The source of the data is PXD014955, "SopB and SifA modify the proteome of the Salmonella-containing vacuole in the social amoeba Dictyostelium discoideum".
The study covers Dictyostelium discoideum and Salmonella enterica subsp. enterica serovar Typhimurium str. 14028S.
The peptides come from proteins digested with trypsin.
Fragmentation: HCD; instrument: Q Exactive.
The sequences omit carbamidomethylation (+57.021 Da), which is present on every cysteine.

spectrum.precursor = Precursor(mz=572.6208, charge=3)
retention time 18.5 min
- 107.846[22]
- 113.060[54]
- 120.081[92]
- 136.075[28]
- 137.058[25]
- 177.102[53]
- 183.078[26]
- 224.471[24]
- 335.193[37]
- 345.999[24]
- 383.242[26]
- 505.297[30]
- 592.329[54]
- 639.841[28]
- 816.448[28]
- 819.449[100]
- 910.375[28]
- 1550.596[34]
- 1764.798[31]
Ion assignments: immonium F 120.081, immonium Y 136.075, a2 177.102, y3 335.193, y5 505.297, y6 592.329, y13-NH3²⁺ 639.841, y9 819.449
Peptide matches:
#1 GFDTYAELGGLSGLSTK 90%
PTMs: none | Matched intensity: 57% | Bonds covered: 4 of 16 | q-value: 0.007 | Organism: Dictyostelium discoideum | Order taken from the database: G1-L8, G9-L11, G13-L14, S15-K17